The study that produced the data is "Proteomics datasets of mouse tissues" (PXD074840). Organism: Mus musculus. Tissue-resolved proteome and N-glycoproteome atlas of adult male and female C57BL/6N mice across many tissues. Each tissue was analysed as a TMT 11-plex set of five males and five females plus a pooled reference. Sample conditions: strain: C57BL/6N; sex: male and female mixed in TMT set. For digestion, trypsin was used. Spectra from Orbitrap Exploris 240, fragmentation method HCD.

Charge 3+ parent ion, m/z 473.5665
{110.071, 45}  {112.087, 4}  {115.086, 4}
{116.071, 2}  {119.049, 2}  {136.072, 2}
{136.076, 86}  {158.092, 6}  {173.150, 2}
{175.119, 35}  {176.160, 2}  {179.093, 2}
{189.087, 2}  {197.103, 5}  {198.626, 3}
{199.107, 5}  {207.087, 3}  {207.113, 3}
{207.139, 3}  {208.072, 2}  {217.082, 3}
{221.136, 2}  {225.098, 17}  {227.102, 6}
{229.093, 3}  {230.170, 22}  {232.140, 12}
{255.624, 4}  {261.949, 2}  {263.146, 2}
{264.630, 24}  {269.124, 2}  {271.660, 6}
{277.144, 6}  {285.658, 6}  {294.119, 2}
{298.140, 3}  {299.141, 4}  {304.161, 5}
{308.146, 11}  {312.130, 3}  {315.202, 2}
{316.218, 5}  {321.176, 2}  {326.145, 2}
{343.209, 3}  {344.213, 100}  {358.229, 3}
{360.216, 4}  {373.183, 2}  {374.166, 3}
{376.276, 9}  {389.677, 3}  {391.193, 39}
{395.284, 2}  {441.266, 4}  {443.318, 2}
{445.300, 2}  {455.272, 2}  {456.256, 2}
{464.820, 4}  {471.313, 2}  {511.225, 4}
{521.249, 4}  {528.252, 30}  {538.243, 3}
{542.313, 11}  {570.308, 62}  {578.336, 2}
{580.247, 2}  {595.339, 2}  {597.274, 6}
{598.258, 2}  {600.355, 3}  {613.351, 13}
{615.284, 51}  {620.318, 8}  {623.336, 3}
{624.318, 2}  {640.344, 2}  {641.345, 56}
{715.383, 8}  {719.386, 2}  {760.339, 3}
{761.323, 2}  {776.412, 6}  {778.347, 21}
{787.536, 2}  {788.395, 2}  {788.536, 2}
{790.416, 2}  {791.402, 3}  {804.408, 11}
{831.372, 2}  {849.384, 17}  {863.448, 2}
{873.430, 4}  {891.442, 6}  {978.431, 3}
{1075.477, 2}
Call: [TMT6plex]-NPEAYSHSER (confidence 0.99)
Modifications: a TMT 6/10/11-plex tag on the N-terminus | Elemental formula: C57[13C]4H92N17[15N]O21 | Precursor mass error: -0.9 ppm | Matched intensity: 84% | Bond coverage: 9 of 9 | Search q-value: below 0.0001 | Protein: Xylulose kinase (Xylb, Q3TNA1) | Protein positions: 198-207 | Protein's organism: Mus musculus | Order taken from the database: none
Peak labels: 175.119 (y1+), 304.161 (y2+), 391.193 (y3+), 528.252 (y4+), 264.630 (y4++), 615.284 (y5+), 308.146 (y5++), 778.347 (y6+), 389.677 (y6++), 849.384 (y7+), 978.431 (y8+), 1075.477 (y9+), 538.243 (y9++), 344.213 (b1+), 441.266 (b2+), 570.308 (b3+), 641.345 (b4+), 804.408 (b5+), 891.442 (b6+), 158.092 (y1-NH3+), 373.183 (y3-H2O+), 374.166 (y3-NH3+), 511.225 (y4-NH3+), 255.624 (y4-H2O++), 597.274 (y5-H2O+), 598.258 (y5-NH3+), 299.141 (y5-H2O++), 760.339 (y6-H2O+), 761.323 (y6-NH3+), 831.372 (y7-H2O+), 623.336 (b4-H2O+), 624.318 (b4-NH3+), 873.430 (b6-H2O+), 316.218 (a1+), 542.313 (a3+), 613.351 (a4+), 776.412 (a5+), 863.448 (a6+), 189.087 (internal-SE-CO), 197.103 (internal-SH-CO), 199.107 (internal-PE-CO), 207.087 (internal-SH-H2O), 217.082 (internal-SE), 225.098 (internal-SH), 227.102 (internal-PE), 294.119 (internal-SHS-H2O), 298.140 (internal-PEA), 312.130 (internal-SHS), 110.071 (immonium H), 112.087 (immonium R-NH3), 136.076 (immonium Y), 230.170 (whole tag)